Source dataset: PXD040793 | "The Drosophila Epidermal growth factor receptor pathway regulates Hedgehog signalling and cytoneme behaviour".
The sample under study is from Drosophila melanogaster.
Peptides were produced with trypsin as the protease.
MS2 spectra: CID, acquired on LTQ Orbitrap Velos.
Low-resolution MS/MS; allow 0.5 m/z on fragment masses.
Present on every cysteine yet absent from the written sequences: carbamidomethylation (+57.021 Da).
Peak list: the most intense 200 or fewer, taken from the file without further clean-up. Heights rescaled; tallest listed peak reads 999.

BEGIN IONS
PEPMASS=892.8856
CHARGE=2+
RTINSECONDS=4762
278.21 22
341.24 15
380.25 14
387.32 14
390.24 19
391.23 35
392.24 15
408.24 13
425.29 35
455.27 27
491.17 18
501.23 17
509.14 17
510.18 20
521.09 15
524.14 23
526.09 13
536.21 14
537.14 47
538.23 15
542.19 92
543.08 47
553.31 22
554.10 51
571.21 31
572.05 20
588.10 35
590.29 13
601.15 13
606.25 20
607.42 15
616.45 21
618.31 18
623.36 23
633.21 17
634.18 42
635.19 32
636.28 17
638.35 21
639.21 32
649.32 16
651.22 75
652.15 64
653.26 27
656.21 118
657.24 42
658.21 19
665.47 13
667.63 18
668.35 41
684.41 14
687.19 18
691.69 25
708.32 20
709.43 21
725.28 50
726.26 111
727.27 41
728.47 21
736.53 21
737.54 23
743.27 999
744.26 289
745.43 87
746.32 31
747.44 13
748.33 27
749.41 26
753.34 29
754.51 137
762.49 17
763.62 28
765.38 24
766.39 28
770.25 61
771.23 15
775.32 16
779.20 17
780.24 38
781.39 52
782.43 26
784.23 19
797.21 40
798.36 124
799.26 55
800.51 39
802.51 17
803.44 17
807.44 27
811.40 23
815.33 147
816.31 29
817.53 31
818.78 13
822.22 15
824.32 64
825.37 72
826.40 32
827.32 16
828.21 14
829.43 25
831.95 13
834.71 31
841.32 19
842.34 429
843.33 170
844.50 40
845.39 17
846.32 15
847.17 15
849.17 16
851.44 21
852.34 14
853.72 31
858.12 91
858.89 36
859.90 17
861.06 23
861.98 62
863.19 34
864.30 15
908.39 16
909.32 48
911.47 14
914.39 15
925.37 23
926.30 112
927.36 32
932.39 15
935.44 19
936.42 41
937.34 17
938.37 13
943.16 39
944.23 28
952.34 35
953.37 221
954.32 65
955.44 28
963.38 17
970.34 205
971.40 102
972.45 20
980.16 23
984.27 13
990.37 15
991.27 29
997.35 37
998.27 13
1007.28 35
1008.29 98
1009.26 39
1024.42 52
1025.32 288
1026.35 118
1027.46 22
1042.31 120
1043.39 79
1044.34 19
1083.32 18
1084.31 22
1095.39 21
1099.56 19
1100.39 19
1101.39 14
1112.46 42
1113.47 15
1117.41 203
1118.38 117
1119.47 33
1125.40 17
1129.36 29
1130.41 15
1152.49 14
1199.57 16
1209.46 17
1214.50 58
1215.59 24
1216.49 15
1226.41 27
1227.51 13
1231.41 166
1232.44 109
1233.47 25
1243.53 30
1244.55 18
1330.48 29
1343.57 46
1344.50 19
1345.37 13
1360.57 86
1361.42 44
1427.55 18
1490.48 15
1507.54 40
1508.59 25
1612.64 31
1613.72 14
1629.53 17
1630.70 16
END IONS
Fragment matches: 743.27 y7, 842.34 y8, 744.26 y7+i, 1025.32 b8-NH3, 953.37 y9-NH3, 970.34 y9, 1117.41 y10, 843.33 y8+i, 1231.41 y11, 815.33 b6, 754.51 y13(2+), 798.36 b6-NH3, 1042.31 b8, 656.21 y6, 1026.35 b8-NH3+i, 1118.38 y10+i, 926.30 b7-NH3, 726.26 y7-NH3, 1232.44 y11+i, 971.40 y9+i, 542.19 y5, 1360.57 y12, 1043.39 b8+i, 651.22 b5-NH3, 954.32 y9-NH3+i, 824.32 y8-H2O, 1214.50 y11-NH3, 799.26 b6-NH3+i, 1024.42 b8-H2O, 554.10 b4, 725.28 y7-H2O, 537.14 b4-NH3, 1361.42 y12+i, 657.24 y6+i, 1112.46 b9-NH3, 727.27 y7-NH3+i, 668.35 b5, 1507.54 y13, 797.21 b6-H2O, 952.34 y9-H2O, 639.21 y6-NH3, 927.36 b7-NH3+i, 1612.64 b14-NH3, 1243.53 b10, 1129.36 b9, 1330.48 b11, 816.31 b6+i, 1226.41 b10-NH3, 455.27 y4, 1508.59 y13+i, 524.14 y5-H2O, 925.37 b7-H2O, 278.21 b2, 1244.55 b10+i, 1113.47 b9-NH3+i, 1130.41 b9+i, 538.23 b4-NH3+i, 1613.72 b14-NH3+i, 1227.51 b10-NH3+i
Proposed peptide: YNFENFQVSNSNNAH
Confidence: 99%
Elemental formula: C77H105N23O27
Theoretical neutral mass: 1783.7550 Da
Error: +0.9 ppm
Backbone bonds with an ion: 10 of 14
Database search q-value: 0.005
Protein match: Apolipophorins (apolpp, Q9V496)
Organism: Drosophila melanogaster
Measured neutral mass: 1783.757 Da
Peptide ends: one end was not made by the enzyme